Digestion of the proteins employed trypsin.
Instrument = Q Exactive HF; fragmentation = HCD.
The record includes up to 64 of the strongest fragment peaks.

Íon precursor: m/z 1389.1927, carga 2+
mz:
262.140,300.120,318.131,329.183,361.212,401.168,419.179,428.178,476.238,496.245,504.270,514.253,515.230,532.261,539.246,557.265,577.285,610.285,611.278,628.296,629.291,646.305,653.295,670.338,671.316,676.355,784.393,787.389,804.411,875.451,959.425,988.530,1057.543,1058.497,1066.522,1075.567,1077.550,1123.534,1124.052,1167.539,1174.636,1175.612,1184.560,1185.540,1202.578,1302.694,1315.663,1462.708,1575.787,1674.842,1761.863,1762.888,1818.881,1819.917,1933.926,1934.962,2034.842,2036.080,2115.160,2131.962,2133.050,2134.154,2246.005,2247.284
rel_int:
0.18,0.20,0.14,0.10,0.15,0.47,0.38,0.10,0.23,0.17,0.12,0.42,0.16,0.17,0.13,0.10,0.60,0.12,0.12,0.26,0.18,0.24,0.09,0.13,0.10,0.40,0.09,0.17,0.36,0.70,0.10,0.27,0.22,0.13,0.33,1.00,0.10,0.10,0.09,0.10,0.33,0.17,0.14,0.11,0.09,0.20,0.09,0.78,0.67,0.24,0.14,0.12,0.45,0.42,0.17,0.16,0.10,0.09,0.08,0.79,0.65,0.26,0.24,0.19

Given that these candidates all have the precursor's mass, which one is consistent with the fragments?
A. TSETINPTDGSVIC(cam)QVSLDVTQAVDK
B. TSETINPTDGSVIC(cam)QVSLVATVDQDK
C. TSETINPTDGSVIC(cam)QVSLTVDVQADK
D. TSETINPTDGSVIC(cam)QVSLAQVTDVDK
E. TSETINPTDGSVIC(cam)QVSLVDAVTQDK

Candidate D. Matched b and y ions per candidate: 20 for A, 19 for B, 19 for C, 23 for D and 19 for E.

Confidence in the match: 99%
Ions assigned: y2 = 262.140, y3 = 361.212, y4 = 476.238, y5 = 577.285, y6 = 676.355, y7 = 804.411, y8 = 875.451, y9 = 988.530, y10 = 1075.567, y11 = 1174.636, y12 = 1302.694, y13 = 1462.708, y14 = 1575.787, y18 = 1933.926, y20 2+ = 1066.522, y21 2+ = 1123.534, b3 = 318.131, b4 = 419.179, b5 = 532.261, b6 = 646.305, b9 = 959.425, b12 = 1202.578, b13 = 1315.663, y7-NH3 = 787.389, y10-H2O = 1057.543, b3-H2O = 300.120, b4-H2O = 401.168, b5-H2O = 514.253, b6-H2O = 628.296, b12-H2O = 1184.560, b12-NH3 = 1185.540, a5 = 504.270, internal-TIN = 329.183, internal-NPTD = 428.178